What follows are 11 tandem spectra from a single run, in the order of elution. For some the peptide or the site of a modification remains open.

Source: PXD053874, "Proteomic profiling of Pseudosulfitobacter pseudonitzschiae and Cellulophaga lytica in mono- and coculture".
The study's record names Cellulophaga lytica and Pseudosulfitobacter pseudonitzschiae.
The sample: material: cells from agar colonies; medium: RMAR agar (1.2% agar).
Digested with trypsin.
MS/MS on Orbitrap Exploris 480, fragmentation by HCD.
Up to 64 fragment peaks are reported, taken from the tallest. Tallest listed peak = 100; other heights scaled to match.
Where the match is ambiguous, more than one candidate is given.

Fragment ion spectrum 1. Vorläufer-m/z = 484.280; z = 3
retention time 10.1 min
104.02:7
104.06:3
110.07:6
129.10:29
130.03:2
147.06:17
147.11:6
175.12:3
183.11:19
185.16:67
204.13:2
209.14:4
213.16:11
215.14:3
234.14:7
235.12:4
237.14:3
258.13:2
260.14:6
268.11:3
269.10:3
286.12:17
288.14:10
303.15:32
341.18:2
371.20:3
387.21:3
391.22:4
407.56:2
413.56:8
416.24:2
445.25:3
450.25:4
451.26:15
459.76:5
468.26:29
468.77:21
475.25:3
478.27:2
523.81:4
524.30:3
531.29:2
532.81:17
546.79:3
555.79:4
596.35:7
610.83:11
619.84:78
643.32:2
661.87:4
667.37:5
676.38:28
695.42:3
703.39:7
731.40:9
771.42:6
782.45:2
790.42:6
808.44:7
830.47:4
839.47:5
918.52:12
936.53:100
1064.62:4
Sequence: VIC[+71.0371]KPGSVKPHSK [0.90]
Source protein: Elongation factor Tu (tuf, F0RA37)
Fragment matches: Imm-H = 110.07; y1-H2O = 129.10; y1 = 147.11; a2 = 185.16; b2 = 213.16; y2 = 234.14; int. PH = 235.12; int. IC[+71.0371]-CO = 260.14; int. IC[+71.0371] = 288.14; int. C[+71.0371]K = 303.15; int. PGSV = 341.18; y3 = 371.20; b3 = 387.21; y11^3+ = 413.56; y4-H2O = 450.25; y12^3+ = 451.26; y9-H2O^2+ = 459.76; y4 = 468.26; y9^2+ = 468.77; p-H2O^3+ = 478.27; y10-H2O^2+ = 523.81; y10-NH3^2+ = 524.30; y10^2+ = 532.81; y5 = 596.35; y11-H2O^2+ = 610.83; y11^2+ = 619.84; y12-H2O^2+ = 667.37; y12^2+ = 676.38; y6 = 695.42; y7 = 782.45; y8 = 839.47; y9-H2O = 918.52; y9 = 936.53; y10 = 1064.62

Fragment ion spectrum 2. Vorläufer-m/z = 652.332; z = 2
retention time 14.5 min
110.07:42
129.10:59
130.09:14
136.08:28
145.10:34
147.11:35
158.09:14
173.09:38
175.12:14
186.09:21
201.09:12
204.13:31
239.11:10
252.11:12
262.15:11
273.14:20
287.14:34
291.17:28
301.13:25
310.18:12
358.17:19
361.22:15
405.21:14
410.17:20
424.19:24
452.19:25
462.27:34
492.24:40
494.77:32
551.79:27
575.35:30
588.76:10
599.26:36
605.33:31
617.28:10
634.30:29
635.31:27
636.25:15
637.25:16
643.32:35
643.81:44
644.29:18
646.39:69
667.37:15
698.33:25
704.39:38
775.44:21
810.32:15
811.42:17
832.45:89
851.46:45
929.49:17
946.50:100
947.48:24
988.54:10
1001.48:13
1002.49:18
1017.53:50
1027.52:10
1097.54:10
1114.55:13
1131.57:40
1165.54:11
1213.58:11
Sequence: AENHFVISNSGK picked at isotope +1 [0.90]
Elemental formula: C56H87N17O19 | Theoretical neutral mass: 1301.6364 Da | Matched intensity: 40% | Source protein: Aldehyde dehydrogenase (Pyrroloquinoline-quinone) (Celly_1798, F0RBY7)
Fragment matches: Imm-H = 110.07; y1-H2O = 129.10; y1-NH3 = 130.09; y1 = 147.11; a2 = 173.09; b2 = 201.09; y2 = 204.13; a3 = 287.14; y3 = 291.17; y4 = 405.21; a4 = 424.19; b4 = 452.19; y5 = 492.24; y9^2+ = 494.77; y10^2+ = 551.79; b5 = 599.26; y6 = 605.33; p-NH3^2+ = 643.32; b6 = 698.33; y7 = 704.39; b7 = 811.42; y8 = 851.46

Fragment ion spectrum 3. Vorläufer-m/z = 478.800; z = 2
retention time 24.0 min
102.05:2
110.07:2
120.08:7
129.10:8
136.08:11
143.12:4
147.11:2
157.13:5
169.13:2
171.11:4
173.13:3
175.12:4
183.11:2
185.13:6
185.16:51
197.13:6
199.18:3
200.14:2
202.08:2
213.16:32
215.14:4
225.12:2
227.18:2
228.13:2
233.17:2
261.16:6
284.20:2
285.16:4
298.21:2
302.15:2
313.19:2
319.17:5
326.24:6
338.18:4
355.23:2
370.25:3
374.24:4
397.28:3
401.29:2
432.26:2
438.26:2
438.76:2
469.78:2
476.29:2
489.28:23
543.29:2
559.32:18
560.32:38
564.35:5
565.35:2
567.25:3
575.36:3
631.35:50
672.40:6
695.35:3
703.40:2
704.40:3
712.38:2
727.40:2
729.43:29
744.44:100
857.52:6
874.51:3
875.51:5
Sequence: VILAAGIGSR [0.99]
Elemental formula: C42H77N13O12 | Theoretical neutral mass: 955.5815 Da | Matched intensity: 67% | Source protein: UDP-N-acetylglucosamine pyrophosphorylase related protein (Celly_0081, F0RFH4)
Fragment matches: int. GI-CO = 143.12; int. LA-CO = 157.13; int. GI = 171.11; y1 = 175.12; int. LA = 185.13; a2 = 185.16; int. IL-CO = 199.18; b2 = 213.16; int. IL = 227.18; int. GIG = 228.13; int. ILA = 298.21; y3-NH3 = 302.15; int. LAAG = 313.19; y3 = 319.17; b3 = 326.24; b4 = 397.28; y4 = 432.26; y5 = 489.28; y6-NH3 = 543.29; y6 = 560.32; y7 = 631.35; y8 = 744.44; y9 = 857.52

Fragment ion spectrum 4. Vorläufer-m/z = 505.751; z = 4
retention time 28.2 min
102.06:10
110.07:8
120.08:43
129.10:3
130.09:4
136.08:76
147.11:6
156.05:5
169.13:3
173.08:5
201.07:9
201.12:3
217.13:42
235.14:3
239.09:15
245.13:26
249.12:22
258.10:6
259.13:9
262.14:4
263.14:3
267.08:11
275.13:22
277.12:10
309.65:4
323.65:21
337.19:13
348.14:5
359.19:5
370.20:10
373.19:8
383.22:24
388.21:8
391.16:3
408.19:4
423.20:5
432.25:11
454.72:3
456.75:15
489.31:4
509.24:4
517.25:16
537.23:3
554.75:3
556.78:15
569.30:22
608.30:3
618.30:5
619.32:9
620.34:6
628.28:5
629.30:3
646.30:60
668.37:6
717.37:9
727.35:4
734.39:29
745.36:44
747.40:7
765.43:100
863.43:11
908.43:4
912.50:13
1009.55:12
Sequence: HHIEEVYCPFPVHGLDK [0.90]
Source protein: Quinol:cytochrome c oxidoreductase membrane protein (Celly_1859, F0RCI5)
Fragment matches: Imm-E = 102.06; Imm-H = 110.07; Imm-F = 120.08; y1-H2O = 129.10; y1-NH3 = 130.09; Imm-Y = 136.08; y1 = 147.11; int. CP-CO = 173.08; int. CP = 201.07; int. PF-CO = 217.13; int. VY-CO = 235.14; int. YC-CO = 239.09; int. PF = 245.13; b6^3+ = 249.12; b4^2+ = 259.13; y2 = 262.14; int. VY = 263.14; int. YC = 267.08; b2 = 275.13; b5^2+ = 323.65; y9^3+ = 337.19; int. CPF = 348.14; b3-H2O = 370.20; b6^2+ = 373.19; y7^2+ = 383.22; b3 = 388.21; int. HGLD = 423.20; y4 = 432.25; b7^2+ = 454.72; y8^2+ = 456.75; int. HIEE = 509.24; b4 = 517.25; b9^2+ = 554.75; y10^2+ = 556.78; y5 = 569.30; a5 = 618.30; int. PVHGLD = 619.32; b10^2+ = 628.28; b5 = 646.30; y6 = 668.37; a6 = 717.37; b6-H2O = 727.35; b6 = 745.36; y7 = 765.43; b7 = 908.43; y8 = 912.50; y9 = 1009.55

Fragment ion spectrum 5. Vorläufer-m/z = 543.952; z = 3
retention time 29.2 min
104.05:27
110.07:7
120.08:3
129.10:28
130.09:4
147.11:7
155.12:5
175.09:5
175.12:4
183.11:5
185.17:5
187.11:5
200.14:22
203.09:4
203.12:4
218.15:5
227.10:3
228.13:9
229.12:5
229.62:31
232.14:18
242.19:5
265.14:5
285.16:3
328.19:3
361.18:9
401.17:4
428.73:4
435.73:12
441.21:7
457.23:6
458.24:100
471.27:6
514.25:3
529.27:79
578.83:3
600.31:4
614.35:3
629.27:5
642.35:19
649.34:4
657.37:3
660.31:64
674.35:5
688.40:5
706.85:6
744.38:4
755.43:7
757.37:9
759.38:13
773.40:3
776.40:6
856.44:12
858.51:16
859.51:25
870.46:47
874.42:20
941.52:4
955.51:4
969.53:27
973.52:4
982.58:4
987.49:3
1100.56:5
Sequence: LKEGDVLDVMAPEGR picked at isotope +1 [0.98]
Elemental formula: C69H117N19O24S | Theoretical neutral mass: 1627.8240 Da | Matched intensity: 65% | Source protein: Nitric oxide dioxygenase (Celly_1376, F0RHT9)
Fragment matches: Imm-M = 104.05; int. MA-CO = 175.09; y1 = 175.12; int. MA = 203.09; int. PE = 227.10; int. LD = 229.12; y4^2+ = 229.62; y2 = 232.14; b2 = 242.19; y5^2+ = 265.14; int. DVL = 328.19; y3 = 361.18; int. EGDV = 401.17; b8^2+ = 435.73; y4-NH3 = 441.21; y4 = 458.24; y5 = 529.27; a6 = 614.35; b6 = 642.35; y6 = 660.31; b7 = 755.43; y7 = 759.38; b8 = 870.46; b9 = 969.53; y9 = 987.49; b10 = 1100.56

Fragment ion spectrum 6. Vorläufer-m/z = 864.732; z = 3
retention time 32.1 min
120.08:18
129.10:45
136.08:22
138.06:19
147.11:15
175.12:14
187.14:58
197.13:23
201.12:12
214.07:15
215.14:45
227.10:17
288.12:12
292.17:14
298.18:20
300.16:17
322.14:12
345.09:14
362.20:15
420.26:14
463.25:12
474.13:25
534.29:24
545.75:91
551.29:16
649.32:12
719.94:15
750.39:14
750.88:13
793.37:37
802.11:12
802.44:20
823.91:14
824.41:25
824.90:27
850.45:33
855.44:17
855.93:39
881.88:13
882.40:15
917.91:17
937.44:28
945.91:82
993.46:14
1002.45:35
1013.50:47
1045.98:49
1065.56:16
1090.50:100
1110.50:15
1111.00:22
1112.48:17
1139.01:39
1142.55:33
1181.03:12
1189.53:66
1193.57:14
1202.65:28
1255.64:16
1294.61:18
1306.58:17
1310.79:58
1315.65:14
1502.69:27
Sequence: LTTGESIGAFC(+71.04)LSEPEAGSDATSQK + a sodium ion in place of a proton (+21.982 Da) (site open) [0.40]
Fragment matches: Imm-F = 120.08; y1-H2O = 129.10; y1 = 147.11; a2 = 187.14; b2-H2O = 197.13; int. SI = 201.12; b2 = 215.14; int. PE = 227.10; int. TGE = 288.12; b3-H2O = 298.18; y3 = 362.20; y4 = 463.25; y5 = 534.29; y11^2+ = 545.75; y6 = 649.32; y8 = 793.37; y16^2+ = 881.88; y18^2+ = 945.91; y10 = 993.46; y19^2+ = 1002.45; y20^2+ = 1045.98; y11 = 1090.50; y21^2+ = 1110.50; y21^2+ isotope = 1111.00; y22^2+ = 1139.01; y23-NH3^2+ = 1181.03; y23^2+ = 1189.53; b14 = 1502.69

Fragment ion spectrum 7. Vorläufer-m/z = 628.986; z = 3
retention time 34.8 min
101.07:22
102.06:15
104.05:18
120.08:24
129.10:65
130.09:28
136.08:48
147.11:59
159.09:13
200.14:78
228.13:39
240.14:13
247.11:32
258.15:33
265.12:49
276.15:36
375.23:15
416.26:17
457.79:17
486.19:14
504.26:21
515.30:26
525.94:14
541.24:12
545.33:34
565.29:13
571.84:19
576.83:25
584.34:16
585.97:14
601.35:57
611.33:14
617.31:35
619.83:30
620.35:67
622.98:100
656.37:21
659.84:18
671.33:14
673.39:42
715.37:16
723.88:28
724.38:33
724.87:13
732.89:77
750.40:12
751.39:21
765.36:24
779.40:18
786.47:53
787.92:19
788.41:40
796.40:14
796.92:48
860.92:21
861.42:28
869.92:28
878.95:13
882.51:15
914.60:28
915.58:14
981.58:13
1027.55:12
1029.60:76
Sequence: none found

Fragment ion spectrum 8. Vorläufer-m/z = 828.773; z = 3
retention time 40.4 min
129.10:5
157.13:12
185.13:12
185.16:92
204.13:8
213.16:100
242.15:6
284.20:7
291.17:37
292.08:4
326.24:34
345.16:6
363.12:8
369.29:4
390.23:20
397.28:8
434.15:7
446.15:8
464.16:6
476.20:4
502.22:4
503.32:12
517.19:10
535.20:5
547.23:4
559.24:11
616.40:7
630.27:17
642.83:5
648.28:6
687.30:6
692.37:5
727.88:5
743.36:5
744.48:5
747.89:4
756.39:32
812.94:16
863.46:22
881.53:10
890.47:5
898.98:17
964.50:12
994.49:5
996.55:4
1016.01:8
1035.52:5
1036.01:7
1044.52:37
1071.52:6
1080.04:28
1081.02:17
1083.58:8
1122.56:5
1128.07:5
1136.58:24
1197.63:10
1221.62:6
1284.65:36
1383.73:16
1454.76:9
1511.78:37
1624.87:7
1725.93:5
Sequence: LVLAGCMATIGAVSNSDHQLLVSGK [0.90]
Source protein: Large ribosomal subunit protein uL2 (rplB, F0REZ5)
Fragment matches: y1-H2O = 129.10; int. LA-CO = 157.13; int. LA = 185.13; a2 = 185.16; y2 = 204.13; b2 = 213.16; int. QL = 242.15; int. VLA = 284.20; y3 = 291.17; int. GCM = 292.08; b3 = 326.24; int. LAGC = 345.16; int. AGCM = 363.12; a4 = 369.29; y4 = 390.23; b4 = 397.28; y5 = 503.32; y6 = 616.40; y12^2+ = 642.83; y13^2+ = 692.37; y14^2+ = 727.88; y15-NH3^2+ = 747.89; y15^2+ = 756.39; y16^2+ = 812.94; y17^2+ = 863.46; y8 = 881.53; y18-NH3^2+ = 890.47; y18^2+ = 898.98; y19^2+ = 964.50; y9 = 996.55; y20^2+ = 1016.01; y21-NH3^2+ = 1036.01; y21^2+ = 1044.52; y22-NH3^2+ = 1071.52; y22^2+ = 1080.04; y10 = 1083.58; y23^2+ = 1136.58; y11 = 1197.63; y12 = 1284.65; y13 = 1383.73; y14 = 1454.76; y15 = 1511.78; y16 = 1624.87

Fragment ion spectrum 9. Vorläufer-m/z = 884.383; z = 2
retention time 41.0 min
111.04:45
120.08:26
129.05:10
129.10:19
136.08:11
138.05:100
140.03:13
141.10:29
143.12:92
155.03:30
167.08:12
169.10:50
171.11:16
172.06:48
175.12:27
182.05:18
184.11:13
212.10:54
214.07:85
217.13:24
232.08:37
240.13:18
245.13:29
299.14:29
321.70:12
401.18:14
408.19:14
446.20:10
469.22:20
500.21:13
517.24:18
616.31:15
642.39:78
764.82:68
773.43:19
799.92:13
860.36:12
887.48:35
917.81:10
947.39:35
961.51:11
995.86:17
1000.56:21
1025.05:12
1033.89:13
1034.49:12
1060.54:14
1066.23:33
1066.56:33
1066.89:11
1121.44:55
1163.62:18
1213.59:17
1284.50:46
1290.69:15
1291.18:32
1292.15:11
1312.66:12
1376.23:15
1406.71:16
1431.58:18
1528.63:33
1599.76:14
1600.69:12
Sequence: APAPFYC[+71.0371]SFEDMYR [0.90]
Source protein: Kynureninase (kynU, F0RAN9)
Fragment matches: Imm-F = 120.08; Imm-Y = 136.08; a2 = 141.10; b2 = 169.10; y1 = 175.12; b3 = 240.13; int. PFY = 408.19; y3 = 469.22; y11^2+ = 764.82; y6 = 860.36; y7 = 947.39; y8 = 1121.44; y9 = 1284.50; y10 = 1431.58; y11 = 1528.63

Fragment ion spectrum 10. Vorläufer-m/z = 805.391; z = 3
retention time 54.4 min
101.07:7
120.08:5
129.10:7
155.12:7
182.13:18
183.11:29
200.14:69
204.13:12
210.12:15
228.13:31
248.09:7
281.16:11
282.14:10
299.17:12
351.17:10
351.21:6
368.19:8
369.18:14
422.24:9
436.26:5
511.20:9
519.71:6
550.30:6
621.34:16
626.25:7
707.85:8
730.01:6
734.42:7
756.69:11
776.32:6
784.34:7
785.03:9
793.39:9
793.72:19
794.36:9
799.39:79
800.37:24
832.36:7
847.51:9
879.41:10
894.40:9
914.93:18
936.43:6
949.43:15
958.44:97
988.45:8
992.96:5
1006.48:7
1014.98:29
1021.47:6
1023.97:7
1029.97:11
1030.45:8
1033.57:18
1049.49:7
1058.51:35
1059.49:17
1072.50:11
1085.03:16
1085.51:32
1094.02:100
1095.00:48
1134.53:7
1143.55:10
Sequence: QVASISANNDETIGELIAQAFGK with a calcium ion in place of two protons (+37.947 Da) (unlocalised) [0.90]
Source protein: Chaperonin GroEL (groEL, F0RCC5)
Fragment matches: a1 = 101.07; Imm-F = 120.08; y1-H2O = 129.10; a2 = 200.14; y2 = 204.13; b2-H2O = 210.12; b2 = 228.13; b3-H2O = 281.16; b3-NH3 = 282.14; b3 = 299.17; y3 = 351.21; b4-H2O = 368.19; b4-NH3 = 369.18; y4 = 422.24; y5 = 550.30; y6 = 621.34; y13^2+ = 707.85; y7 = 734.42; p-H2O^3+ = 799.39; y8 = 847.51; y16^2+ = 879.41; y17^2+ = 914.93; y18-H2O^2+ = 949.43; y18^2+ = 958.44; y19-NH3^2+ = 1006.48; y19^2+ = 1014.98; y10 = 1033.57; y20-H2O^2+ = 1049.49; y20^2+ = 1058.51; y21-NH3^2+ = 1085.51; y21^2+ = 1094.02; y22-H2O^2+ = 1134.53; y22^2+ = 1143.55

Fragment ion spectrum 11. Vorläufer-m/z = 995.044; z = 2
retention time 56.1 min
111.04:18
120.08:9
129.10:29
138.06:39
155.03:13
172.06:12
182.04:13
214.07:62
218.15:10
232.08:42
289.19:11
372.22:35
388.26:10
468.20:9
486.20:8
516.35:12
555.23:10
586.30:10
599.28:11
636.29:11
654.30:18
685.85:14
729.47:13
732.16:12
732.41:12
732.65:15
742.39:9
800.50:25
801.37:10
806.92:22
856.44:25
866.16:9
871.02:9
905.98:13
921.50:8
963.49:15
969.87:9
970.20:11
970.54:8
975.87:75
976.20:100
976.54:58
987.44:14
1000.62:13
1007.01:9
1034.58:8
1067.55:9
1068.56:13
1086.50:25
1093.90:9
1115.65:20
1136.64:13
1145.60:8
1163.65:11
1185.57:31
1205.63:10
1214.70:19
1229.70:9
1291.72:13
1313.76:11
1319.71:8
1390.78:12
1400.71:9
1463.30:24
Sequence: MPAADIVKEIVTEFNLAK [0.80]
Fragment matches: Imm-F = 120.08; y1-H2O = 129.10; y2 = 218.15; b5 = 486.20; b6 = 599.28; y8 = 921.50; y9 = 1034.58; b10 = 1068.56; y10-H2O = 1145.60; y10 = 1163.65; y11 = 1291.72; y12 = 1390.78